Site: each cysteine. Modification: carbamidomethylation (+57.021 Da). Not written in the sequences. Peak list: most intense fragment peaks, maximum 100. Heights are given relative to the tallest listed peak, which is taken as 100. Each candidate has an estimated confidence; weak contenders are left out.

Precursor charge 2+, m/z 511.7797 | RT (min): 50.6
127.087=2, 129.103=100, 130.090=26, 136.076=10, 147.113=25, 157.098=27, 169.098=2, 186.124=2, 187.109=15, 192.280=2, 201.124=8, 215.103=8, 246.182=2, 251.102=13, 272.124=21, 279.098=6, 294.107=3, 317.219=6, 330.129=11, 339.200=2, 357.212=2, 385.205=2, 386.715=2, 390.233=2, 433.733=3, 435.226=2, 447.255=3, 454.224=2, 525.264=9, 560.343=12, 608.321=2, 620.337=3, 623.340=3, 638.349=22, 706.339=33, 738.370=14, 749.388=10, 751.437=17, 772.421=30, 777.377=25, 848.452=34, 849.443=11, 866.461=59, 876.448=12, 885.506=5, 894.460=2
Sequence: GVDILADAVK plus a sodium ion in place of a proton (+21.982 Da), site not determined
Estimated confidence: 90%
Protein: Chaperonin GroEL (groEL, P0CB35)
Taxon: Brucella abortus
Measured neutral mass: 1021.545 Da
Fragment annotation: a2 at 129.10, y1 at 147.11, b2 at 157.10, int VD-CO at 187.11, int VD at 215.10, y2 at 246.18, b3 at 272.12, y3 at 317.22, a4 at 357.21, b4 at 385.21, y8 2+ at 433.73, y4 at 454.22, y5 at 525.26, y6-H2O at 620.34, y6 at 638.35, b7 at 706.34, y7 at 751.44, b8 at 777.38, y8-H2O at 848.45, y8-NH3 at 849.44, y8 at 866.46, b9 at 876.45

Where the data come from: Taxon: Brucella abortus. Experimental condition: strain: 104-M; material: cells. Proteolysis: trypsin. Instrument = Q Exactive.